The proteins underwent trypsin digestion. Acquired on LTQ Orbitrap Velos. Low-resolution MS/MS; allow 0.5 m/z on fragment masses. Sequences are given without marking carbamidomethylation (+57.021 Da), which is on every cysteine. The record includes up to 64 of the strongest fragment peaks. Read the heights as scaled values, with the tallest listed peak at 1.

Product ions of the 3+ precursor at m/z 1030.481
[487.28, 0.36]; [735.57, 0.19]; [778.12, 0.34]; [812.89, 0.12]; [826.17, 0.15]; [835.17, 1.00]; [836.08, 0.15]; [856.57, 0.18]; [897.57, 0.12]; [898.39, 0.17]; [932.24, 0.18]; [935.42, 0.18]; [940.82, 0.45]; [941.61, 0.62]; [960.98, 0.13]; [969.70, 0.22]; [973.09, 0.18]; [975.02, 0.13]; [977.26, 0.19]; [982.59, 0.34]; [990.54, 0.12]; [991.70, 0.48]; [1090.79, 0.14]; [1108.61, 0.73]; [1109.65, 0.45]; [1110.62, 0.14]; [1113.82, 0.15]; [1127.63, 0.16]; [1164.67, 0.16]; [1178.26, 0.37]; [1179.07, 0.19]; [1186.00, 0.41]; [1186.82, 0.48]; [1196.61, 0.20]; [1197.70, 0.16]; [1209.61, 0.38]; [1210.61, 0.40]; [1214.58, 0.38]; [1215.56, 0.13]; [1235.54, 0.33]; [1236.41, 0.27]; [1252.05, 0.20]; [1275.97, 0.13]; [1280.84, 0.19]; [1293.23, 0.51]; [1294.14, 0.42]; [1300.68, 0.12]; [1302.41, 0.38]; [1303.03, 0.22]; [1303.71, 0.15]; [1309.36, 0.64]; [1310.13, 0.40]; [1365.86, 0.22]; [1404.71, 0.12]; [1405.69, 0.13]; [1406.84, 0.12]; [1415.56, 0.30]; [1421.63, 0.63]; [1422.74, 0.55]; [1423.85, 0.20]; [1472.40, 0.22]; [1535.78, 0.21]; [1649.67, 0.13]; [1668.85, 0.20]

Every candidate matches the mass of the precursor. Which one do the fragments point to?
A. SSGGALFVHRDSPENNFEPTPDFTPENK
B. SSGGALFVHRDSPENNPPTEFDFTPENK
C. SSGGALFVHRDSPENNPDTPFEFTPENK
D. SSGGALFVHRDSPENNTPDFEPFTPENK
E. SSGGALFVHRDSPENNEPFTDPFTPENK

Candidate C.

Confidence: 99%
What each peak is: 835.17 -> b16++; 1108.61 -> y9; 1309.36 -> y22++; 1421.63 -> y12; 1422.74 -> y12 isotope; 1293.23 -> b24-H2O++; 991.70 -> b19++; 1109.65 -> y9 isotope; 940.82 -> b18++; 1186.00 -> y20++; 1214.58 -> b12; 1302.41 -> b24++; 1209.61 -> y10; 1178.26 -> b22++; 487.28 -> y4; 778.12 -> b15++; 1235.54 -> y21++; 1415.56 -> b26++; 1365.86 -> y23++; 1472.40 -> b27++; 1535.78 -> y13; 1668.85 -> b16; 1196.61 -> b12-H2O; 1252.05 -> b23++; 856.57 -> b9; 1127.63 -> b11; 1197.70 -> b12-H2O isotope; 1113.82 -> b21++; 1649.67 -> y14; 1215.56 -> b12 isotope; 1404.71 -> y12-NH3